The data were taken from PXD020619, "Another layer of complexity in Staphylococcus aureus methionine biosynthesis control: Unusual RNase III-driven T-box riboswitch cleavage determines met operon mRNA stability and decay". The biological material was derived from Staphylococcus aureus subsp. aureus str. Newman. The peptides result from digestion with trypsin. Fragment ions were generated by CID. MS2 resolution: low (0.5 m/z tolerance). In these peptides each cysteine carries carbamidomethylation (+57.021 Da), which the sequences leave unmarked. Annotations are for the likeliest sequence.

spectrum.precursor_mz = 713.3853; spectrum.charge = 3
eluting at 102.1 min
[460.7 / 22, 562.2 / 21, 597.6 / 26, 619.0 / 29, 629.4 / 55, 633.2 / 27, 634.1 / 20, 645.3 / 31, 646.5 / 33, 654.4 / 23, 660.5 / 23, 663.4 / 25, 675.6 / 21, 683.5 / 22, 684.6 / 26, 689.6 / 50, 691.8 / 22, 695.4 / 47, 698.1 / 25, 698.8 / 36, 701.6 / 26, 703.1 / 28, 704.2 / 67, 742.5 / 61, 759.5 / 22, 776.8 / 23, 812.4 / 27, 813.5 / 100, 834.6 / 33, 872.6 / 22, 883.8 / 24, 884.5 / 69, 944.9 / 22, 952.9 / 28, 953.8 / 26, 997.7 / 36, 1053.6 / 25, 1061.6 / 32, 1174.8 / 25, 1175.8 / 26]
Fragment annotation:
m/z 629.4: y5
m/z 742.5: y6 +L
m/z 813.5: y7 +A
m/z 884.5: y8 +A
m/z 997.7: y9 +L
m/z 944.9: y18 2+
m/z 663.4: b13 2+
m/z 698.8: b14 2+ +A
m/z 812.4: b16 2+ +LN
m/z 619.0: b12-H2O 2+
m/z 654.4: b13-H2O 2+
Sequence: IK[Label:13C(6)15N(2)]TGFGTGGWQLAALNICSK[Label:13C(6)15N(2)] [90%]
Calculated monoisotopic mass: 2137.1325 Da
Precursor error: +0.7 ppm
Matched intensity: 37%
Cleavages seen: 7 of 19
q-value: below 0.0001
Protein match: GMP reductase (guaC, A6QGN9)
Residues: 178-197
Protein's organism: Staphylococcus aureus